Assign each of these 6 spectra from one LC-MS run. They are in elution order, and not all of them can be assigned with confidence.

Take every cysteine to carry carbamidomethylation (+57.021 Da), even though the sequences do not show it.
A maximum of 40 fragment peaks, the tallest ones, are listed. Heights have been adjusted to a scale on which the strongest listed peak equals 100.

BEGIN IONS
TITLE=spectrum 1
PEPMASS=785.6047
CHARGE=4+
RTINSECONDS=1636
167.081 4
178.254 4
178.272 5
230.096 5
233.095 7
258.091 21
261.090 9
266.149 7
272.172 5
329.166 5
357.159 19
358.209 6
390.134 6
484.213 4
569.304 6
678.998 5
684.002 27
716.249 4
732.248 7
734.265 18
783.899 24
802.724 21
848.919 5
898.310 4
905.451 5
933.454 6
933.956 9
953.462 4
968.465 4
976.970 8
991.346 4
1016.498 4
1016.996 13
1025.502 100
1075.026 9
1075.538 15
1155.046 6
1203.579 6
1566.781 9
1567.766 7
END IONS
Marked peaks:
y14	1566.781
y14++	783.899
y18++	933.454
y19++	976.970
y20++	1025.502
y20+++	684.002
y21++	1075.026
y22++	1155.046
y23++	1203.579
y23+++	802.724
b2	261.090
b3	390.134
b7	734.265
b9	991.346
y19-NH3++	968.465
y20-H2O++	1016.498
y20-NH3++	1016.996
b7-H2O	716.249
a2	233.095
int(PC-CO)	230.096
int(PC)	258.091
int(PCV)	357.159
int(PSGNGA)	484.213
y18++ isotope	933.956
Candidate sequences: {"MEEESGAPCVPSGNGAPGPKGEERPTQNEK": "very likely, 90%"}

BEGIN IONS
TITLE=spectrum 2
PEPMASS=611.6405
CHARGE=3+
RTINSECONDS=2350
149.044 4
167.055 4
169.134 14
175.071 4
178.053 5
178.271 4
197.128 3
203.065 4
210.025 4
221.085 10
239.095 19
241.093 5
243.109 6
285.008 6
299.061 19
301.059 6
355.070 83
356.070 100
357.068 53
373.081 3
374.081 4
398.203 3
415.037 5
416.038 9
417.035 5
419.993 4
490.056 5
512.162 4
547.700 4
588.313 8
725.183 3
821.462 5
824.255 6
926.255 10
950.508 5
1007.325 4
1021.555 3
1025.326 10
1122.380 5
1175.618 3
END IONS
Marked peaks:
y8	950.508
y10	1175.618
y10++	588.313
b2	243.109
Candidate sequences: {"NQVAMNPQNTVFDAKR": "toss-up, 60%"}

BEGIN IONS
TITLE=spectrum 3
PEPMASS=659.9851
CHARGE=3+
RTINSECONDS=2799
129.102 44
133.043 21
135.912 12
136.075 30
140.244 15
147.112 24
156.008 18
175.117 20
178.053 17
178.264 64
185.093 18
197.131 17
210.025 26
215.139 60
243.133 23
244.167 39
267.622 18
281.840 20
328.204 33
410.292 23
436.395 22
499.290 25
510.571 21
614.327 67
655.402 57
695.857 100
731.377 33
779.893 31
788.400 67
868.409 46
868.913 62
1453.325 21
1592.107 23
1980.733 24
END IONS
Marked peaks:
y1	175.117
y5	655.402
y5++	328.204
y10++	614.327
y11++	695.857
y12++	731.377
y13++	788.400
y14++	868.409
b2	243.133
y13-NH3++	779.893
a2	215.139
int(PV)	197.131
immonium C(cam)	133.043
immonium Y	136.075
y14++ isotope	868.913
Candidate sequences: {"EICNAYTELNDPVRQR": "near certain, 99%"}

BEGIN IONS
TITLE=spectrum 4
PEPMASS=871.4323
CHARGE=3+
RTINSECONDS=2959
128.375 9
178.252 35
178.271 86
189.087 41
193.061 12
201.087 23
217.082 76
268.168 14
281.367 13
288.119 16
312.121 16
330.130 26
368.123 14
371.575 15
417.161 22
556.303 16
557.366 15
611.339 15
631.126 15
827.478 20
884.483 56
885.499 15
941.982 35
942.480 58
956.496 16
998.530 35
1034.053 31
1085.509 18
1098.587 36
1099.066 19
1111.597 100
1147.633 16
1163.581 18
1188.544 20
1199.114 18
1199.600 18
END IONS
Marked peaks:
y5	557.366
y11	1111.597
y11++	556.303
y18++	941.982
y19++	998.530
y20++	1034.053
b2	217.082
b3	288.119
b4	417.161
y12-H2O++	611.339
a2	189.087
int(EA)	201.087
int(EAE-H2O)	312.121
int(EAE)	330.130
y18++ isotope	942.480
Candidate sequences: {"SEAEEAITSFNGHKPPGSSEPITVK": "very likely, 90%"}

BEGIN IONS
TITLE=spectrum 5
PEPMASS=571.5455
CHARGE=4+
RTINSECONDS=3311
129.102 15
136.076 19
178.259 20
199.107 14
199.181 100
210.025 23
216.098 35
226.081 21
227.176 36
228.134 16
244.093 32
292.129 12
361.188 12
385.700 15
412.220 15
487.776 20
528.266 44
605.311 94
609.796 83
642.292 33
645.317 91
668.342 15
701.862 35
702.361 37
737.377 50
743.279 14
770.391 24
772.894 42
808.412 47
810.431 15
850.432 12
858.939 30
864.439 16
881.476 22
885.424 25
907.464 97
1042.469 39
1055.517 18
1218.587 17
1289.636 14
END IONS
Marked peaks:
y3	361.188
y6	642.292
y7	770.391
y7++	385.700
y8	885.424
y10	1055.517
y10++	528.266
y11	1218.587
y11++	609.796
y12	1289.636
y12++	645.317
y13++	701.862
y14++	737.377
y15++	772.894
y16++	808.412
y17++	858.939
y18++	907.464
y18+++	605.311
b2	227.176
b8	810.431
b9	881.476
y17-NH3++	850.432
b9-NH3	864.439
a2	199.181
int(PT)	199.107
int(NE-CO)	216.098
int(NE-H2O)	226.081
int(IN)	228.134
int(NE)	244.093
int(AYG)	292.129
int(PTAAA)	412.220
immonium Y	136.076
y13++ isotope	702.361
Candidate sequences: {"IINEPTAAAIAYGLDKGSHGER": "near certain, 99%"}

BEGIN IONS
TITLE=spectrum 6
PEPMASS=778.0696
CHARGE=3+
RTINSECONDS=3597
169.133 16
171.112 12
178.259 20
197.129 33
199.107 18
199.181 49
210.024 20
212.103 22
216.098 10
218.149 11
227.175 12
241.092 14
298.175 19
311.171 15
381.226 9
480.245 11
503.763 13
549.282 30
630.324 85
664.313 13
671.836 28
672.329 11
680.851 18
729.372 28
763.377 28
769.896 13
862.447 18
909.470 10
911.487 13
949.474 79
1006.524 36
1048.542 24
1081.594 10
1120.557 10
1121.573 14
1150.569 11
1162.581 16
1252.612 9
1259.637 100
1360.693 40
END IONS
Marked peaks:
y2	218.149
y4	480.245
y8	909.470
y9	1006.524
y9++	503.763
y10	1120.557
b2	227.175
b9	911.487
b11	1081.594
a2	199.181
Candidate sequences: {"LIGDAAKNQVAMNPTNTIFDAK": "very likely, 90%"}
Further peaks fit a co-eluting peptide: VPTPNVSVVDLTCR (2+), giving b2 197.129, b3 298.175, y4 549.282, y6 763.377, y7 862.447, y8 949.474, y9 1048.542, y10 1162.581, y11 1259.637, y12 1360.693

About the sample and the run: Organism: Mus musculus. Recorded for this sample: material: testis; time: adult; extract: 80S ribosome (monosome) proteins. Proteolysis: trypsin. Spectra were acquired by HCD fragmentation; the instrument was Orbitrap Fusion Lumos.